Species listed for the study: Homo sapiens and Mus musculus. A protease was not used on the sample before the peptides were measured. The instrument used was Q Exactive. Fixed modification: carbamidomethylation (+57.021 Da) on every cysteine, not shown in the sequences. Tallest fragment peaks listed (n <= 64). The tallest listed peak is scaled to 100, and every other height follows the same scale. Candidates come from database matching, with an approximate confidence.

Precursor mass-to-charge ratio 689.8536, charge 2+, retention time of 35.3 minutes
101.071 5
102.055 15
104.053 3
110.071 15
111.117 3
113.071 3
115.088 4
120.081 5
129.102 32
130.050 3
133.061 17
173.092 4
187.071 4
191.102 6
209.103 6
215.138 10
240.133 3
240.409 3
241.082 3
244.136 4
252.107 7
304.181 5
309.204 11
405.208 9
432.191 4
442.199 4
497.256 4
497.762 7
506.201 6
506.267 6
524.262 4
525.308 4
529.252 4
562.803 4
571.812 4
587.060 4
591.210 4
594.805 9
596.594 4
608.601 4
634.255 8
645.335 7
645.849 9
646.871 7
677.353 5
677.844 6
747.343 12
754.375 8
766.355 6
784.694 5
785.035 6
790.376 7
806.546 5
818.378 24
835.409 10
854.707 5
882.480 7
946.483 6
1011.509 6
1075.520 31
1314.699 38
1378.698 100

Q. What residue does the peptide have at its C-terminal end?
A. Alanine [A].

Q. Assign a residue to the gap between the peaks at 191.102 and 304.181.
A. A residue mass of 113.084, that of leucine or isoleucine (L/I), matches the observed gap of 113.079.

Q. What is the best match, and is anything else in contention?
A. SRM(+15.99)DQLAKELTA (prob. 99%)

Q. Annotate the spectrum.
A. 101.071 imm. Q, 102.055 imm. E, 104.053 imm. M, 173.092 y2-H2O, 191.102 y2, 244.136 b2, 304.181 y3, 506.201 b4, 529.252 b9-H2O 2+, 594.805 b10 2+, 634.255 b5, 645.335 b11 2+, 747.343 b6, 818.378 b7, 882.480 b8-CH4SO, 946.483 b8, 1075.520 b9, 1378.698 precursor